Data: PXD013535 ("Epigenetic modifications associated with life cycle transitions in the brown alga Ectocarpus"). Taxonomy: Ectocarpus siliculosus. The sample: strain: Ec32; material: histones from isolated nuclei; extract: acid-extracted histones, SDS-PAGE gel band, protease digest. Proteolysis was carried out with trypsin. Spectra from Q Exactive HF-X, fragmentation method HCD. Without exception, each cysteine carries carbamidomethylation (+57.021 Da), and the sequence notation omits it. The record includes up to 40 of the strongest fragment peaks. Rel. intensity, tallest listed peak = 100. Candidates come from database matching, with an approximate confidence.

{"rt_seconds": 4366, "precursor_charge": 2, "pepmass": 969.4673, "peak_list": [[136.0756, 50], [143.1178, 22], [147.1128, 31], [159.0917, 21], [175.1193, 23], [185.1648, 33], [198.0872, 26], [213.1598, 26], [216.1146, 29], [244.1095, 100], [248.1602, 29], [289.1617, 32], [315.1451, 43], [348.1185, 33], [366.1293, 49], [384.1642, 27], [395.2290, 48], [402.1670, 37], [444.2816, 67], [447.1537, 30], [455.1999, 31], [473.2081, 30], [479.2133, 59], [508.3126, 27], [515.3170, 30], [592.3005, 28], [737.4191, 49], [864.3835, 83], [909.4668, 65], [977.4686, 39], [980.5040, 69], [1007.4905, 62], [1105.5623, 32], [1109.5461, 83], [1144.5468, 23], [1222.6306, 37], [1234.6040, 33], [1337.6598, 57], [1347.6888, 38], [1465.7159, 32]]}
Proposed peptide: GWASAQDIEAGDGTALFTK (prob. 99%)
Mods: none; Formula: C85H128N22O30; Monoisotopic mass: 1936.9167 Da; Share of listed intensity explained: 47%; Bonds covered: 13 of 18
Annotation:
y1	147.1128
y2	248.1602
y3	395.2290
y4	508.3126
y7	737.4191
y9	909.4668
y10	980.5040
y11	1109.5461
y12	1222.6306
y13	1337.6598
y14	1465.7159
b2	244.1095
b3	315.1451
b4-H2O	384.1642
b5-H2O	455.1999
a2	216.1146
Imm-W	159.0917
Likely co-fragmented peptide: DSYLILEKLPAEYDNR [z=2] - y1 175.1193, y2 289.1617, b3 366.1293, b4 479.2133, b5 592.3005, y7 864.3835, y8 977.4686, y9 1105.5623, y10 1234.6040, y11 1347.6888